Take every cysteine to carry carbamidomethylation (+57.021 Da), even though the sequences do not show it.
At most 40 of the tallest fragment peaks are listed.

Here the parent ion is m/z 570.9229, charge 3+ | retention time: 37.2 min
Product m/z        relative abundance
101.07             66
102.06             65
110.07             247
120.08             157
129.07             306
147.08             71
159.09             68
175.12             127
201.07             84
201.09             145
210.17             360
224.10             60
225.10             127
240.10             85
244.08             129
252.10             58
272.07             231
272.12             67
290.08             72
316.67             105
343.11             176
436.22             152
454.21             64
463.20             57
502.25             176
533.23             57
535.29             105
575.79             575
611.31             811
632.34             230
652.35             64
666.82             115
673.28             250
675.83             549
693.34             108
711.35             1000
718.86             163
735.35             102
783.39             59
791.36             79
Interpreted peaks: 102.06: a1; 120.08: F immonium; 175.12: y1; 201.09: internal-AE; 272.07: b2-H2O; 272.12: internal-AEA; 290.08: b2; 343.11: b3-H2O; 502.25: y8++; 575.79: y9++; 611.31: y10++; 666.82: y11-H2O++; 675.83: y11++; 711.35: y12++; 791.36: y13++
First choice: ECAEAFSYSSTFRR (99%)
Modifications: only the fixed ones
Backbone bonds with an ion: 7 of 13
Precursor neutral mass: 1709.747 Da
Residues the ladder does not order: S7-R13

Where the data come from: Material from Homo sapiens was analysed. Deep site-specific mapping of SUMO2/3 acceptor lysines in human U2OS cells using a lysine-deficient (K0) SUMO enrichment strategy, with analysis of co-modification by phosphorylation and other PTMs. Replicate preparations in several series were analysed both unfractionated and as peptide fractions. The sample: strain: U2OS; material: cells; method: Q Exactive HF; fraction: F4. Cleavage enzyme: trypsin. The spectra were recorded with HCD fragmentation.